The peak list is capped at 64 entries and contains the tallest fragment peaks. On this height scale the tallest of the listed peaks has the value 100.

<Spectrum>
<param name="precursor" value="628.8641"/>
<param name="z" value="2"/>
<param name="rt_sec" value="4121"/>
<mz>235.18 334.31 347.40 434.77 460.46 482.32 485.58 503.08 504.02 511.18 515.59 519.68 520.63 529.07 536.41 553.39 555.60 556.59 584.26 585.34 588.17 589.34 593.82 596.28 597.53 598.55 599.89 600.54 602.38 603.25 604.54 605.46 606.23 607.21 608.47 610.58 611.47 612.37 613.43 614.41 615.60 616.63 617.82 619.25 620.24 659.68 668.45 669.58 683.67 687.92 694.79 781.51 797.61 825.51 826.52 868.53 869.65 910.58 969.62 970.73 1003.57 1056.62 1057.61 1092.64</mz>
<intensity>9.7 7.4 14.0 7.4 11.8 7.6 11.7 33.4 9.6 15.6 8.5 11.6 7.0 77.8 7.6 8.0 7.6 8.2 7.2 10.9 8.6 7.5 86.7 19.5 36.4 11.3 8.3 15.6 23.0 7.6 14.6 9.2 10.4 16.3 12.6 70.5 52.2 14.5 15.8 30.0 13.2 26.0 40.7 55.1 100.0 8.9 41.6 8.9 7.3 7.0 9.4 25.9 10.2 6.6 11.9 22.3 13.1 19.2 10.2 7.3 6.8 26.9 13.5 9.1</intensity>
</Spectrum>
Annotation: 620.24 p-18^2+, 529.07 y10^2+, 668.45 y6, 597.53 y5, 1056.62 y10, 781.51 y7, 868.53 y8, 910.58 b9, 347.40 y3, 1057.61 y10 isotope, 869.65 y8 isotope, 460.46 y4, 485.58 y9^2+, 598.55 y5 isotope, 585.34 y11^2+, 969.62 y9, 1092.64 b11-18, 669.58 y6 isotope, 589.34 b6, 434.77 y8^2+, 970.73 y9 isotope
Plausible peptides:
1. SLSTSLAHLSIK - firm
Modifications: none
Elemental formula: C55H97N15O18
Calculated monoisotopic mass: 1255.7136 Da
Intensity explained: 39%
Cleavages seen: 9 of 11
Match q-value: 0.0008
Species: Saccharomyces cerevisiae

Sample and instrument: The sample under study is from Saccharomyces cerevisiae. Proteolytic enzyme: trypsin. These spectra were measured on LTQ Orbitrap. MS2 resolution: low (0.5 m/z tolerance).